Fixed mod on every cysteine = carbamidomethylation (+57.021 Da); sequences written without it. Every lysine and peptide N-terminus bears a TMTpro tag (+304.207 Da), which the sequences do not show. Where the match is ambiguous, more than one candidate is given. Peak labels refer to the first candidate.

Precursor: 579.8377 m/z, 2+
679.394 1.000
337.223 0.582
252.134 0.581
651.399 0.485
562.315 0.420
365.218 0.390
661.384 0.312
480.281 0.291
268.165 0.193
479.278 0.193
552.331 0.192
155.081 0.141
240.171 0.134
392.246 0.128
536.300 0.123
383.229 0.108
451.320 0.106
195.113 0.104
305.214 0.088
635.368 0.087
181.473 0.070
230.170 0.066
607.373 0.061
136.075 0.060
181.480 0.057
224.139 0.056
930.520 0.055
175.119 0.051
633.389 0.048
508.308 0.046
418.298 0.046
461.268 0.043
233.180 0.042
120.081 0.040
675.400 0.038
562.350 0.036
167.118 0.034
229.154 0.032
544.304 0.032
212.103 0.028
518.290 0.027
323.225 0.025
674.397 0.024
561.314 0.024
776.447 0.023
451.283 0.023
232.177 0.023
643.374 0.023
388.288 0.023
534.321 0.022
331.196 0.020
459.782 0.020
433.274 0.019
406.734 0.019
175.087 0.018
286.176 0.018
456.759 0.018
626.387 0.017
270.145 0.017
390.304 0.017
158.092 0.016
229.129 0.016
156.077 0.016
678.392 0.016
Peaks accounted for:
ion	m/z
y2 +LP	229.154
y3 +G	286.176
y4 +P	383.229
y5 +P	480.281
b1 +S	392.246
b2 +S	479.278
b4 +TV	679.394
b5 +P	776.447
b7 +PG	930.520
y3-H2O	268.165
y4-H2O	365.218
b2-H2O	461.268
b3-H2O	562.315
b4-H2O	661.384
a2	451.283
a3	552.331
a4	651.399
int(PG)	155.081
int(PP-CO)	167.118
int(PP)	195.113
int(PPG)	252.134
intact tag	305.214
Interpretation: SSTVPPGLP, secure
PTMs: only the fixed ones; Elemental formula: C46[13C]7H88N10[15N]2O16; Calculated monoisotopic mass: 1157.6617 Da; Mass error: -0.7 ppm; Backbone bonds with an ion: 6 of 8; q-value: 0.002; Organism: Mus musculus; Neutral mass: 1157.661 Da; Termini: one end was not made by the enzyme; Residues whose order the peaks leave open: T3-V4, L8-P9

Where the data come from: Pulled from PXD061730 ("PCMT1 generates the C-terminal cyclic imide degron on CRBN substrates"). Species listed for the study: Homo sapiens and Mus musculus. Sample conditions: run type: fraction series; material: hippocampus; tmt channels: wild type and Crbn knockout mice (4 each); fraction: 4. Digestion was done with trypsin. The mass spectrometer used was Orbitrap Eclipse, with HCD as the fragmentation method.